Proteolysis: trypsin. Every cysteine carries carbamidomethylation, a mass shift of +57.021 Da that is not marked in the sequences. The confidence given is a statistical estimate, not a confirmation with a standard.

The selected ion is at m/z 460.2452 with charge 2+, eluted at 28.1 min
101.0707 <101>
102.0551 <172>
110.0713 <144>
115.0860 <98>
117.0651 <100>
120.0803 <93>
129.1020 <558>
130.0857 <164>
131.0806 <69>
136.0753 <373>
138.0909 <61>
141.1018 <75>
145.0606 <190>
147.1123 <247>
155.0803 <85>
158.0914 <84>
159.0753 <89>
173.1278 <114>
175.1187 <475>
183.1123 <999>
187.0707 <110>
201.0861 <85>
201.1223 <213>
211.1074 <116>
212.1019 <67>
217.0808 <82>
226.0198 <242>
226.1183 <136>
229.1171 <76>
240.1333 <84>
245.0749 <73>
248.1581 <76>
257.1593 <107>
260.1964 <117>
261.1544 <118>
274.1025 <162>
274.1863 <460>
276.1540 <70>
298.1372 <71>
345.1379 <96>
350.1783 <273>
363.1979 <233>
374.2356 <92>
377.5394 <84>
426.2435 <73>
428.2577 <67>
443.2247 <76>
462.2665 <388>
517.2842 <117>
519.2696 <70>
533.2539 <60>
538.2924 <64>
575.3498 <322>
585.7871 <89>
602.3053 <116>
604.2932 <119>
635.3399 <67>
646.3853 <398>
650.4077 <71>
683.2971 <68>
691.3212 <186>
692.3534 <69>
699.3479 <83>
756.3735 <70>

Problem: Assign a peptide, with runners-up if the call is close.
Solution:
1) SGEALVTSR (confident)

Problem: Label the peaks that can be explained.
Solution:
E immonium: 102.0551
a2: 117.0651
b2: 145.0606
y1-NH3: 158.0914
y1: 175.1187
b3: 274.1025
b4: 345.1379
y3: 363.1979
y4: 462.2665
y5: 575.3498
y6: 646.3853

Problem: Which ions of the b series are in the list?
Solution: b2, b3 and b4.

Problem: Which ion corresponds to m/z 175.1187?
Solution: For m/z 175.1187, the assignment is y1: the last residue (R), charge 1+.

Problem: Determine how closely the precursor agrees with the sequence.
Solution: The m/z calculates to 460.2458, so the error is -1.3 ppm.